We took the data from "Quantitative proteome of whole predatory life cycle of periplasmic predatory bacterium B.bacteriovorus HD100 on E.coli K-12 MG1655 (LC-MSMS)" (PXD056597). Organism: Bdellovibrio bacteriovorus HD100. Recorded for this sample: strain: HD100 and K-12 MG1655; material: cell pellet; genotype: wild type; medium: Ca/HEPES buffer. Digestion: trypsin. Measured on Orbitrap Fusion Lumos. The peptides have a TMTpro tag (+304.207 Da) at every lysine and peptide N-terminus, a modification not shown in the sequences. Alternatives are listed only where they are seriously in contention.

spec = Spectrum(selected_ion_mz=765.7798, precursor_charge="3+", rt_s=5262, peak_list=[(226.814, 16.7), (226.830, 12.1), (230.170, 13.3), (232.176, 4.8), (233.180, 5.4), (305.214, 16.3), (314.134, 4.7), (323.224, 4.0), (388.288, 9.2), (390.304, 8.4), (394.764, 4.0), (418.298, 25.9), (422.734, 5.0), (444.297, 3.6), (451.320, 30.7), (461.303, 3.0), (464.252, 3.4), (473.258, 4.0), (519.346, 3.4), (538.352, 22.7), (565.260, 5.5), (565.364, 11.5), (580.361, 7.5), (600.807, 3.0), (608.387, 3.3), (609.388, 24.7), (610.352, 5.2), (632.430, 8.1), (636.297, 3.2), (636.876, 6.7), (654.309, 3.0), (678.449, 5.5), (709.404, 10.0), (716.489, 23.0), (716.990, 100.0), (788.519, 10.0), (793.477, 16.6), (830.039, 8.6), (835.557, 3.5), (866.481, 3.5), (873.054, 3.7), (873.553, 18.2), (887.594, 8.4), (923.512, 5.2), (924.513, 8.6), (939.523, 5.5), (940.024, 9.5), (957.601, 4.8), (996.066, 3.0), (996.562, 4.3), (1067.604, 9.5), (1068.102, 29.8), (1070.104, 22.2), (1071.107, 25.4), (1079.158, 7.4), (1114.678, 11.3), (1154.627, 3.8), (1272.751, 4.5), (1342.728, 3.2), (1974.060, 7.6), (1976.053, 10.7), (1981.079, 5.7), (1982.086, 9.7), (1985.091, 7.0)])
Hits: {"IFLDMVMKEEK": "99%"}
PTMs: only the fixed ones
Formula: C86[13C]21H178N16[15N]6O27S2
Precursor error: -1.1 ppm
Cleavages seen: 10 of 10
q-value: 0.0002
Protein's organism: Bdellovibrio bacteriovorus
Observed mass: 2294.318 Da
Residues whose order the peaks leave open: none
Fragment annotation: 305.214 (tag ion), 390.304 (a1), 418.298 (b1), 451.320 (y1), 565.364 (b2), 580.361 (y2), 636.876 (y5++), 678.449 (b3), 709.404 (y3), 793.477 (b4), 924.513 (b5), 939.523 (y10++), 940.024 (y10++ isotope), 1154.627 (b7), 1272.751 (y5)